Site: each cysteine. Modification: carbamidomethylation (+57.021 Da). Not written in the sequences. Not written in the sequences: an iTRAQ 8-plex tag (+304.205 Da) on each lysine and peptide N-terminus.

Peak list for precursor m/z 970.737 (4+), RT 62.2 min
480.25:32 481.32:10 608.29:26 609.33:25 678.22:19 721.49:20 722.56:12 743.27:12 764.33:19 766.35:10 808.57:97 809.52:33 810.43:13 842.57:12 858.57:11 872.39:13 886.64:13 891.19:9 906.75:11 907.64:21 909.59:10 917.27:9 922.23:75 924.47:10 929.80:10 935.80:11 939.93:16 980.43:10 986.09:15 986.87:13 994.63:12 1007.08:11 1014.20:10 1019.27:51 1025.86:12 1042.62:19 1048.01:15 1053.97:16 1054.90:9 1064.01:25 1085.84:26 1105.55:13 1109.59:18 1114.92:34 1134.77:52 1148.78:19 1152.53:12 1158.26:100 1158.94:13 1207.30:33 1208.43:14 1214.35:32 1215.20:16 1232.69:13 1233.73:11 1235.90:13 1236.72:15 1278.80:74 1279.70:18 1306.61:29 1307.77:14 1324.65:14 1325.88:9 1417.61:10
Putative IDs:
1. GPGM[Oxidation]TGTKGDTSGAGPETSLEGGTDSVSLQAFSR, probability 0.90
Chemical formula: C147[13C]14H263N45[15N]2O61S; Calculated mass: 3878.9054 Da; Protein: RNA-binding protein 10 (Rbm10, P70501); Measured neutral mass: 3878.919 Da; Order taken from the database: G1-T5, G6-K8, G9-G13, G15-E17, T18-L20, G22-T24, A31-R34
Ions assigned: {"y4": 480.25, "y4 13C": 481.32, "y5": 608.29, "b8 2+": 678.22, "y6": 721.49, "y6 13C": 722.56, "b5": 764.33, "y7": 808.57, "y7 13C": 809.52, "b13 2+": 886.64, "y8": 907.64, "b14 2+ or b7": 922.23, "y9": 994.63, "y20 2+": 1019.27, "b17 2+": 1064.01, "y10": 1109.59, "b19-H2O 2+": 1148.78, "b20 2+": 1214.35, "b21 2+": 1278.80, "y13-H2O": 1306.61, "y13-H2O 13C": 1307.77, "y13": 1324.65}

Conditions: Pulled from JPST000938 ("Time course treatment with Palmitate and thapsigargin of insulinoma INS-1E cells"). The sample under study is from Rattus rattus. The digest was prepared with trypsin. These are CID spectra acquired on LTQ Orbitrap Velos. The fragment scans are low resolution (about ±0.5 m/z).